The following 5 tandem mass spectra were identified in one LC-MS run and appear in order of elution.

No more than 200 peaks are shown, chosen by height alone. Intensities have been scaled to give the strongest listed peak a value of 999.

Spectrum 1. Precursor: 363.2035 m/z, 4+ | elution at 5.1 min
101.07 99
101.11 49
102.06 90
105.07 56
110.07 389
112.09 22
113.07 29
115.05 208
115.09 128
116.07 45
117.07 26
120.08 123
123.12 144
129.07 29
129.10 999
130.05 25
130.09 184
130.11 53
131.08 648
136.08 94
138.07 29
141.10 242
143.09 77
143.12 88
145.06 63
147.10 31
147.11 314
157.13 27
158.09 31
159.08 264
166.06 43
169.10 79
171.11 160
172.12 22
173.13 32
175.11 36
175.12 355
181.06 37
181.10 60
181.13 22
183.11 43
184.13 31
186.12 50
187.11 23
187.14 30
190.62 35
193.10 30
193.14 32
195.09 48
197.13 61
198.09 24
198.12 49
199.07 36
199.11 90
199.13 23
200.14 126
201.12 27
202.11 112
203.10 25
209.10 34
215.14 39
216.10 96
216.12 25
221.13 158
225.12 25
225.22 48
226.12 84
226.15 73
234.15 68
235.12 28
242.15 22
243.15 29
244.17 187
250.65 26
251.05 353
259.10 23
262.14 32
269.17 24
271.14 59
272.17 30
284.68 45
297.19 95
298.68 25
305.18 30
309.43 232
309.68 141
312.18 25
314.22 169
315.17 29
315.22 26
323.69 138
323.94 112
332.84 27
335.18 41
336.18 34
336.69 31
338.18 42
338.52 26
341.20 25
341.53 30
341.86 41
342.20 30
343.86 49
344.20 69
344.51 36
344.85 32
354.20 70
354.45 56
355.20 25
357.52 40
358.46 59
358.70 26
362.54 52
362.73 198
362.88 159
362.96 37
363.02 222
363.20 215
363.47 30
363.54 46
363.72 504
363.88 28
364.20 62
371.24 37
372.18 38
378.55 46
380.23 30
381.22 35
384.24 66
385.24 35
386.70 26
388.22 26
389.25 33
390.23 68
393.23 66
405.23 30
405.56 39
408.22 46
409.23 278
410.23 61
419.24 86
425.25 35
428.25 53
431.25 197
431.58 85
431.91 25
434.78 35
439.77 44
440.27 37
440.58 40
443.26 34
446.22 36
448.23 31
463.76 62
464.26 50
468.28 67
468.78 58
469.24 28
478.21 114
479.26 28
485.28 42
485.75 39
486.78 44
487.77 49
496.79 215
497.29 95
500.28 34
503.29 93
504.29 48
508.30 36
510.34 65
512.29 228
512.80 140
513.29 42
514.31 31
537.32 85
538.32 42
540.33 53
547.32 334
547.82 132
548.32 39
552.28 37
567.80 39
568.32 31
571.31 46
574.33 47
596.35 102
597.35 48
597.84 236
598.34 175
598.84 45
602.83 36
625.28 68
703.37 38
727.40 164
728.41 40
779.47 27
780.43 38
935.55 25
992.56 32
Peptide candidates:
1. SAPTTGGVK[GG]KPHR [95%]
2. SAPTTGGVKK[GG]PHR [5%]
Too few site-determining ions to place the modification firmly.
Mods: a diglycine remnant of ubiquitin on K9 | Error: +0.1 ppm | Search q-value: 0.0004 | Measured neutral mass: 1448.785 Da
Ion assignments (top candidate): y1 +R 175.12; y2 +H 312.18; y3 +P 409.23; y4 +K 537.32; y4++ 269.17; y5 +K[GG] 779.47; y5++ 390.23; y6++ +V 439.77; y7 +G 935.55; y7++ 468.28; y8 +G 992.56; y8++ 496.79; y9++ +T 547.32; y10++ +T 597.84; y11+++ +P 431.25; y11++++ 323.69; b2 +SA 159.08; y1-NH3 158.09; b9-H2O++ 448.23; a2 131.08; precursor-H2O++++ 358.70; int. TGG-H2O 198.09; int. TGG 216.10; int. TGGV 315.17; K immonium 101.11; H immonium 110.07; R-NH3 immonium 112.09; y11++++ iso1 323.94; y3 iso1 410.23; y11+++ iso1 431.58; y11+++ iso2 431.91; y7++ iso1 468.78; y8++ iso1 497.29; y4 iso1 538.32; y9++ iso1 547.82; y9++ iso2 548.32; y10++ iso1 598.34

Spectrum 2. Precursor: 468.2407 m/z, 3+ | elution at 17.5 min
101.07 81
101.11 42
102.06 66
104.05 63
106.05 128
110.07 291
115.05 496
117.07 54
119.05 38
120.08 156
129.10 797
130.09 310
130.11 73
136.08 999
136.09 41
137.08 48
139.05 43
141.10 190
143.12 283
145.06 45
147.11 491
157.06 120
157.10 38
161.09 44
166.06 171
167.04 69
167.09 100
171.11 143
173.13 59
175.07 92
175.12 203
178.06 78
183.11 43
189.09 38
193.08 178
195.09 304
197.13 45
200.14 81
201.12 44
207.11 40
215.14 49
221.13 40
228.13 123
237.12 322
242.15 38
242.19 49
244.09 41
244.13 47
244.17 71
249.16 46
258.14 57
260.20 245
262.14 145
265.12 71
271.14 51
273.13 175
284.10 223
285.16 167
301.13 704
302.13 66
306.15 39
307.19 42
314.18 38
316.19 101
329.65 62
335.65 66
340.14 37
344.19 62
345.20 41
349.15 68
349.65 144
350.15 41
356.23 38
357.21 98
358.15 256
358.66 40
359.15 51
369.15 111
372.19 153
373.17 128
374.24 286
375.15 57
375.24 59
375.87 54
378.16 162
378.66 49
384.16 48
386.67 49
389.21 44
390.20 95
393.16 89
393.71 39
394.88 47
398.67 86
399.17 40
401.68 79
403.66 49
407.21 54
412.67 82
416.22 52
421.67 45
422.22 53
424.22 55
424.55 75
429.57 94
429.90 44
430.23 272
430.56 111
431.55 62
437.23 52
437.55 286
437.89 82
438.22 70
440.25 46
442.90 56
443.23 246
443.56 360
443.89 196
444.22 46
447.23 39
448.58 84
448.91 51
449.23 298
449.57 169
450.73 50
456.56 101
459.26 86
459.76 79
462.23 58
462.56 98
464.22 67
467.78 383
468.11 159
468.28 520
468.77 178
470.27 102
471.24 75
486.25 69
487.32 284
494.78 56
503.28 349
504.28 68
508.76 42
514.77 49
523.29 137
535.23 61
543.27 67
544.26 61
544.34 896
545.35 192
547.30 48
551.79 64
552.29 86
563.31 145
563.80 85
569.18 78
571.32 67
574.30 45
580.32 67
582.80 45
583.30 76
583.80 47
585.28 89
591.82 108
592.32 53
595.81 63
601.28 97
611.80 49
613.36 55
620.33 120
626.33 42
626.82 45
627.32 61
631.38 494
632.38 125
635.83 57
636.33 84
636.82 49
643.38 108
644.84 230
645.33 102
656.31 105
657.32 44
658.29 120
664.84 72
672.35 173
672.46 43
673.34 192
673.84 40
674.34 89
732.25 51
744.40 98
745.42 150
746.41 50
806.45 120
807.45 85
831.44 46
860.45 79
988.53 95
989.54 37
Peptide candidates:
1. YHK[GG]DNSGLNLK [99%]
Mods: a diglycine remnant of ubiquitin on K3 | Error: +0.1 ppm | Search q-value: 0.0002 | Measured neutral mass: 1401.700 Da
Ion assignments: y1 +K 147.11; y2 +L 260.20; y3 +N 374.24; y4 +L 487.32; y4++ 244.17; y5 +G 544.34; y6 +S 631.38; y6++ 316.19; y7 +N 745.42; y8 +D 860.45; y9++ +K[GG] 551.79; y10++ +H 620.33; b2 +YH 301.13; b4 +K[GG]D 658.29; b4++ 329.65; b5++ +N 386.67; y1-H2O 129.10; y1-NH3 130.09; y2-H2O 242.19; y3-H2O 356.23; y3-NH3 357.21; y6-H2O 613.36; y6-H2O++ 307.19; b5-NH3++ 378.16; b6-NH3++ 421.67; a2 273.13; precursor-H2O+++ 462.23; precursor-NH3+++ 462.56; int. SGL 258.14; int. GLN 285.16; int. NSGL 372.19; K immonium 101.11; H immonium 110.07; Y immonium 136.08; y1-H2O iso1 130.11; Y immonium iso1 137.08; b2 iso1 302.13; y3 iso1 375.24; b5-NH3++ iso1 378.66; y5 iso1 545.35; y9++ iso1 552.29; y6 iso1 632.38

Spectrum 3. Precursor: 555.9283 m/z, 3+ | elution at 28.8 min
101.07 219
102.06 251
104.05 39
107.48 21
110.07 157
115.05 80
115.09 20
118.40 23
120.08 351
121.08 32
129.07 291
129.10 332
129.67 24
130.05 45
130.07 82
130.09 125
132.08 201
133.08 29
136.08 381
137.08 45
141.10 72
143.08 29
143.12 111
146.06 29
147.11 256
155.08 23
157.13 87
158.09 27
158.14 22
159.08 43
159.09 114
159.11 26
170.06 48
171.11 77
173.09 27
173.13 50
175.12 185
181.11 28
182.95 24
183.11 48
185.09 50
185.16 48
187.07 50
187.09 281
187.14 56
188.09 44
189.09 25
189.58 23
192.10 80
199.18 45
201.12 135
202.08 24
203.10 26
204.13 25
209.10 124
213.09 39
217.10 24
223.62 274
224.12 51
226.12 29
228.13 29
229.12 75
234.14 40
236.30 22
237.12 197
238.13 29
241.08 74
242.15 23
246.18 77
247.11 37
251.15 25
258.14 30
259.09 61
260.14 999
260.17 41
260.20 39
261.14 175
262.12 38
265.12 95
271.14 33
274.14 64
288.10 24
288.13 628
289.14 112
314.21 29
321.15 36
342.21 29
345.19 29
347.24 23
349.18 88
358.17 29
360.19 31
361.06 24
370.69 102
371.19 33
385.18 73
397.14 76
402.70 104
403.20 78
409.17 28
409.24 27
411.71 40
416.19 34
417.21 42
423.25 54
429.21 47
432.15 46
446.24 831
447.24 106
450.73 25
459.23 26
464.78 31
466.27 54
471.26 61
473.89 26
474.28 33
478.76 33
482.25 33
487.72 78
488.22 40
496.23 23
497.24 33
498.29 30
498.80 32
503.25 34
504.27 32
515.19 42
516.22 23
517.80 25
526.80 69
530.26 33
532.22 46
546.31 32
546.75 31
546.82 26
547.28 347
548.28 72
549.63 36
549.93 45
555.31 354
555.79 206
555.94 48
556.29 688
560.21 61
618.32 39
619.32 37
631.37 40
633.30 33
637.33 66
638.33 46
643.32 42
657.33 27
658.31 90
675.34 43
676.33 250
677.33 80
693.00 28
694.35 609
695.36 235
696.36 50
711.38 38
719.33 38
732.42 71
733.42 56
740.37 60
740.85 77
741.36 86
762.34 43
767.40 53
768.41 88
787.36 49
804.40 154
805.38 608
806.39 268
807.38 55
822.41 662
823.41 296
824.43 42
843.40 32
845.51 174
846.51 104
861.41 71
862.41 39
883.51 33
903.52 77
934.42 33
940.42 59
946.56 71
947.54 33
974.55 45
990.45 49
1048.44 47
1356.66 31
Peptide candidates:
1. LDK[GG]FGGEEETPSSR [99%]
Mods: a diglycine remnant of ubiquitin on K3 | Error: -0.7 ppm | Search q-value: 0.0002 | Measured neutral mass: 1664.763 Da
Ion assignments: y1 +R 175.12; y3 +SS 349.18; y4 +P 446.24; y4++ 223.62; y5 +T 547.28; y5++ 274.14; y6 +E 676.33; y10 1048.44; y12++ +K[GG]F 719.33; b2 +LD 229.12; b3 +K[GG] 471.26; b4 +F 618.32; b5 +G 675.34; b7 +GE 861.41; b8 +E 990.45; y1-NH3 158.09; y4-NH3 429.21; y5-NH3 530.26; y7-H2O 787.36; y10-NH3++ 516.22; b5-H2O 657.33; b5-NH3 658.31; b6-NH3++ 358.17; b7-H2O 843.40; a2 201.12; precursor-H2O+++ 549.93; int. FGG 262.12; E immonium 102.06; F immonium 120.08; F immonium iso1 121.08; y4++ iso1 224.12; y4 iso1 447.24; y6 iso1 677.33; b7 iso1 862.41

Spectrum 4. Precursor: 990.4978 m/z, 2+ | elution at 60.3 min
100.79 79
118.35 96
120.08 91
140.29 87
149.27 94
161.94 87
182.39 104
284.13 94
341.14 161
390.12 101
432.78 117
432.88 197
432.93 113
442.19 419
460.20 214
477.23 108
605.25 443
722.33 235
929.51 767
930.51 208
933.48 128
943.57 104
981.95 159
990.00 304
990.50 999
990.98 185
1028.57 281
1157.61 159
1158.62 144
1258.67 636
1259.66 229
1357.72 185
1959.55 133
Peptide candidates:
1. [Acetyl]-ATSGTYVTEVPLK[GG]GSADK [90%]
Mods: acetylation on the N-terminus and a diglycine remnant of ubiquitin on K13 | Error: -1.9 ppm | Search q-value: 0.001 | Protein match: MLP-like protein 329 (MLP329, Q9ZVF2) | Position in protein: 2-19 | Species: Arabidopsis thaliana | Measured neutral mass: 1978.981 Da
Ion assignments: y5 477.23; y8 +PLK[GG] 929.51; y9 +V 1028.57; y10 +E 1157.61; y11 +T 1258.67; y12 +V 1357.72; b5 460.20; b7 +YV 722.33; b4-H2O 341.14; b5-H2O 442.19; b6-H2O 605.25; precursor++ 990.50; y8 iso1 930.51; y10 iso1 1158.62; y11 iso1 1259.66

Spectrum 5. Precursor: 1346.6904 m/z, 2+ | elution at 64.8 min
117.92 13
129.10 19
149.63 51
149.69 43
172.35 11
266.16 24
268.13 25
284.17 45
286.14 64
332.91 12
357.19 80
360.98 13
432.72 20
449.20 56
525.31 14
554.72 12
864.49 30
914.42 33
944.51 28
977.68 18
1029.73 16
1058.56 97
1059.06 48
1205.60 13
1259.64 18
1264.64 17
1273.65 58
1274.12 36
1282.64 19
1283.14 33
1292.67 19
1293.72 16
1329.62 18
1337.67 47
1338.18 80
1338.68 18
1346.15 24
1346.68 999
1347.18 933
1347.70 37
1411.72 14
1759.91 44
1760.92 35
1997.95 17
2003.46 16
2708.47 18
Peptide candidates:
1. [Acetyl]-ATAYQPMKPGK[GG]AGLEEPLEQIHK [90%]
Mods: acetylation on the N-terminus and a diglycine remnant of ubiquitin on K11 | Error: -1.0 ppm | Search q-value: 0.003 | Measured neutral mass: 2691.366 Da
Ion assignments: y2 +HK 284.17; y4 +QI 525.31; y7 +PLE 864.49; y11 1292.67; y15 1759.91; y16++ +K 944.51; y18++ +PM 1058.56; b3 +[Acetyl]-ATA 286.14; b4 +Y 449.20; b22++ 1273.65; y1-H2O 129.10; y2-H2O 266.16; b3-H2O 268.13; b22-H2O++ 1264.64; precursor-H2O++ 1337.67; precursor++ 1346.68; int. PMK 357.19; y18++ iso1 1059.06; precursor-H2O++ iso1 1338.18; precursor-H2O++ iso2 1338.68; precursor++ iso1 1347.18; y15 iso1 1760.92

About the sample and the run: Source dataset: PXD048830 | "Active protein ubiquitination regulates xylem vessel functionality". The specimen is from Arabidopsis thaliana. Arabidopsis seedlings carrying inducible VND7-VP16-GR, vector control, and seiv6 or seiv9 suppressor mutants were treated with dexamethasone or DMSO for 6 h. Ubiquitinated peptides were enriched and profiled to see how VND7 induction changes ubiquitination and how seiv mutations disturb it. Recorded for this sample: material: seedling; treatment: dexamethasone (DEX); dose: 10 uM; time: 6 h; medium: Murashige and Skoog medium; extract: ubiquitin remnant (K-ε-GG) peptide immunoprecipitation. Digestion protease: trypsin. Spectra were acquired by HCD fragmentation; the instrument was Q Exactive Plus.